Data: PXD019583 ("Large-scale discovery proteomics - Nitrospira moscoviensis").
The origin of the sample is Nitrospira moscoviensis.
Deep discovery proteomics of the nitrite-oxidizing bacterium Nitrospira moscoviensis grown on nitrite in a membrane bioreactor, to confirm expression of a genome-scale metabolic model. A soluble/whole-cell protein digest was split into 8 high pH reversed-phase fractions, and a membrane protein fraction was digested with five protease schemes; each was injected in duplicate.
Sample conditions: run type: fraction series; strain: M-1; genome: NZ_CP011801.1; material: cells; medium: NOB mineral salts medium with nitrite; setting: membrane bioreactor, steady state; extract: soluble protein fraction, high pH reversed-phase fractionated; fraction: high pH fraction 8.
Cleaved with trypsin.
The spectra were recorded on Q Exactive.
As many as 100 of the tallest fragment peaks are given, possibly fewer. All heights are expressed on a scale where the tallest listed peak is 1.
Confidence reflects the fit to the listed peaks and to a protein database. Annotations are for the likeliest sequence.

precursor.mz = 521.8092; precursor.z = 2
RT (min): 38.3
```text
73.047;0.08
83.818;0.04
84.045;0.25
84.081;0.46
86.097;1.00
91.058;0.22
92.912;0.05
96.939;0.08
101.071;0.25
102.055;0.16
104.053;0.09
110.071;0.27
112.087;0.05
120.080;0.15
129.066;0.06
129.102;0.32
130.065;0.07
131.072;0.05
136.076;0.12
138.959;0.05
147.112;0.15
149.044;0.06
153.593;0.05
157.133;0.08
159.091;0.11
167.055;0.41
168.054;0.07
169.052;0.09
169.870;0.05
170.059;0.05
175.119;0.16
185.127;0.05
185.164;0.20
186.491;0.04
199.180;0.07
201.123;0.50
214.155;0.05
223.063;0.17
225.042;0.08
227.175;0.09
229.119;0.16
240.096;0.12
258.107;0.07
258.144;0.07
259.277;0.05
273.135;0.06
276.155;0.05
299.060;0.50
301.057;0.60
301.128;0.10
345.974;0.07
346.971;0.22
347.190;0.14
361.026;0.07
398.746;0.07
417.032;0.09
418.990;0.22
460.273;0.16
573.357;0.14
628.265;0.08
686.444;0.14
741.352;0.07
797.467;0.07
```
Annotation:
147.112	y(1) +K
276.155	y(2) +E
347.190	y(3) +A
460.273	y(4) +L
573.357	y(5) +L
686.444	y(6) +I
229.119	b(2) +VE
129.102	y(1)-H2O
258.144	y(2)-H2O
797.467	y(7)-NH3
398.746	y(7)-H2O++
201.123	a(2)
84.045	immonium E-H2O
84.081	immonium K-NH3
86.097	immonium L/I
101.071	immonium Q
102.055	immonium E
ID: VEQILLAEK
How sure: 99%
Close rivals: none
Formula: C47H83N11O15; Theoretical neutral mass: 1041.6070 Da; Backbone bonds with an ion: 7 of 8; Taxon: Nitrospira moscoviensis; Measured neutral mass: 1041.604 Da